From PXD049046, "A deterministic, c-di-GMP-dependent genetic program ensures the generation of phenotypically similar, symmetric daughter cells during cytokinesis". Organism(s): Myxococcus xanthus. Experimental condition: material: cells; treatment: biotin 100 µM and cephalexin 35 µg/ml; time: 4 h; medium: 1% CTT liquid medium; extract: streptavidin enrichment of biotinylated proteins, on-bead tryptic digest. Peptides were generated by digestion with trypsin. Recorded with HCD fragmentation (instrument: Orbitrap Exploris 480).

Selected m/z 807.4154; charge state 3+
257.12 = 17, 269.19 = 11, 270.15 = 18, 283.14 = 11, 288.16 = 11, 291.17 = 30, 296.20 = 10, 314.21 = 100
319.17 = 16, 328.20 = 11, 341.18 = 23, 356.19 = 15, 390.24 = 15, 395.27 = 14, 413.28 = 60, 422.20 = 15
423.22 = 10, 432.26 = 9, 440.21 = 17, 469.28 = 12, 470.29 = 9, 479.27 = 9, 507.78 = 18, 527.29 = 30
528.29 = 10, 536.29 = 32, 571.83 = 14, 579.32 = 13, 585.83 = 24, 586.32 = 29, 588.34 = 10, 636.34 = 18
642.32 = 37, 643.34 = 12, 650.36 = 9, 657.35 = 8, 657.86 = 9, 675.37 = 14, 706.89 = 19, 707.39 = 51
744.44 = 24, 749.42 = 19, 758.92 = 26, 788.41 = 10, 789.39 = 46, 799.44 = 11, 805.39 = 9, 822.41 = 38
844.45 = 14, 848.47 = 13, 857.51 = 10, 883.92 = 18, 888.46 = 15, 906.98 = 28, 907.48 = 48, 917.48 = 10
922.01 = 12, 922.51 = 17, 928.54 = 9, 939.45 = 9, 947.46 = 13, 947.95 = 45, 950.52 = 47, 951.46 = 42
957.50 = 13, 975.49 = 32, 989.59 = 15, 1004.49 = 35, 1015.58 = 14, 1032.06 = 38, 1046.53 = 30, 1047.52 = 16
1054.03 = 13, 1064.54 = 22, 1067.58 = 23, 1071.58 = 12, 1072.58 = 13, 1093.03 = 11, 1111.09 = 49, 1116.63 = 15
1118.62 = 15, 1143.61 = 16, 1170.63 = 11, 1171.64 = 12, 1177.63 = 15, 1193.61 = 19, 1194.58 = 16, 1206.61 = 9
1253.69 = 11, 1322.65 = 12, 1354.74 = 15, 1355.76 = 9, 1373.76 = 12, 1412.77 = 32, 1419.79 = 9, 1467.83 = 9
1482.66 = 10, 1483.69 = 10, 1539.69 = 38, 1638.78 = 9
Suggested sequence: SIIVLGAGAVGC[Carbamidomethyl]EFASVFN[Deamidated]HVGSK, 98%
Modified residues: carbamidomethylation on C12 and deamidation on N19 | Explained intensity: 32% | Cleavages seen: 17 of 23 | Measured neutral mass: 2419.224 Da | Residues the ladder does not order: S1-I3, G6-A7, G8-A9, G22-K24
Annotated peaks:
- internal-GAGA, 257.12
- y3, 291.17
- b3-H2O, 296.20
- b3, 314.21
- y4, 390.24
- b4-H2O, 395.27
- b4, 413.28
- y5, 527.29
- y6, 642.32
- y7, 789.39
- y17^2, 883.92
- y8, 888.46
- y19^2, 947.95
- y9, 975.49
- y20^2, 1004.49
- y10, 1046.53
- y21^2, 1054.03
- y11, 1193.61
- y12, 1322.65
- y13, 1482.66
- y14, 1539.69
- y15, 1638.78